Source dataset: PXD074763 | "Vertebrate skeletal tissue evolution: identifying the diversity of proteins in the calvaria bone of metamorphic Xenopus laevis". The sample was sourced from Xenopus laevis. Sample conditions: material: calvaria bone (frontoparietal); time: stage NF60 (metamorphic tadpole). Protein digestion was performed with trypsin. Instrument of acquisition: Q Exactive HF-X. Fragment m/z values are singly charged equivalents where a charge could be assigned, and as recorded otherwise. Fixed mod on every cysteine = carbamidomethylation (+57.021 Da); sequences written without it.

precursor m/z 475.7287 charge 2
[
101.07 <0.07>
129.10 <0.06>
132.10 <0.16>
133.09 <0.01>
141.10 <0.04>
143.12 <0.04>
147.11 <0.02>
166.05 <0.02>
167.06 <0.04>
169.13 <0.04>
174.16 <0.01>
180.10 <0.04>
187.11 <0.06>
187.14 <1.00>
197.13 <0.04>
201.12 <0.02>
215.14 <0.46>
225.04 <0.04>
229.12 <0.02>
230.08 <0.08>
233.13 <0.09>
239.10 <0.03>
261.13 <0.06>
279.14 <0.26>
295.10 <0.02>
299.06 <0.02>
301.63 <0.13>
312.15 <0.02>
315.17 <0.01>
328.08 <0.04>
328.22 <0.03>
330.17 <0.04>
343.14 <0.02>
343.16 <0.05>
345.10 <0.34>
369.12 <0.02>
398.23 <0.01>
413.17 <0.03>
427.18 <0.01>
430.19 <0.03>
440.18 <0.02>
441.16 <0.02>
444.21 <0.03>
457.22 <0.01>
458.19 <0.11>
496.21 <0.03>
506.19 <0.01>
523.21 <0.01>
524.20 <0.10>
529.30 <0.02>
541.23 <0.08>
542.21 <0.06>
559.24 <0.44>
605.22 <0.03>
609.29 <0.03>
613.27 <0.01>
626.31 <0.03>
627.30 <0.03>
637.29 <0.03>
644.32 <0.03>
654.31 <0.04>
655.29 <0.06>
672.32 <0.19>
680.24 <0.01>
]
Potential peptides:
1. TLDNDIM(ox)L: 75%
2. TIDNDIM(ox)L: 20%
Peak identities (best match):
[
101.07 <0.07> "?"
129.10 <0.06> "?"
132.10 <0.16> "y1"
133.09 <0.01> "?"
141.10 <0.04> "?"
143.12 <0.04> "?"
147.11 <0.02> "?"
166.05 <0.02> "?"
167.06 <0.04> "?"
169.13 <0.04> "?"
174.16 <0.01> "?"
180.10 <0.04> "?"
187.11 <0.06> "?"
187.14 <1.00> "a2"
197.13 <0.04> "b2-H2O"
201.12 <0.02> "LD-CO internal"
215.14 <0.46> "b2"
225.04 <0.04> "?"
229.12 <0.02> "LD internal"
230.08 <0.08> "DN internal"
233.13 <0.09> "?"
239.10 <0.03> "?"
261.13 <0.06> "y2-H2O"
279.14 <0.26> "y2"
295.10 <0.02> "?"
299.06 <0.02> "?"
301.63 <0.13> "?"
312.15 <0.02> "b3-H2O"
315.17 <0.01> "?"
328.08 <0.04> "?"
328.22 <0.03> "y3-CH4SO"
330.17 <0.04> "b3"
343.14 <0.02> "?"
343.16 <0.05> "LDN internal"
345.10 <0.34> "DND internal"
369.12 <0.02> "?"
398.23 <0.01> "?"
413.17 <0.03> "?"
427.18 <0.01> "b4-NH3"
430.19 <0.03> "?"
440.18 <0.02> "?"
441.16 <0.02> "?"
444.21 <0.03> "b4"
457.22 <0.01> "?"
458.19 <0.11> "LDND internal"
496.21 <0.03> "?"
506.19 <0.01> "?"
523.21 <0.01> "?"
524.20 <0.10> "?"
529.30 <0.02> "?"
541.23 <0.08> "b5-H2O"
542.21 <0.06> "b5-NH3"
559.24 <0.44> "b5"
605.22 <0.03> "?"
609.29 <0.03> "?"
613.27 <0.01> "?"
626.31 <0.03> "?"
627.30 <0.03> "?"
637.29 <0.03> "?"
644.32 <0.03> "a6"
654.31 <0.04> "b6-H2O"
655.29 <0.06> "b6-NH3"
672.32 <0.19> "b6"
680.24 <0.01> "?"
]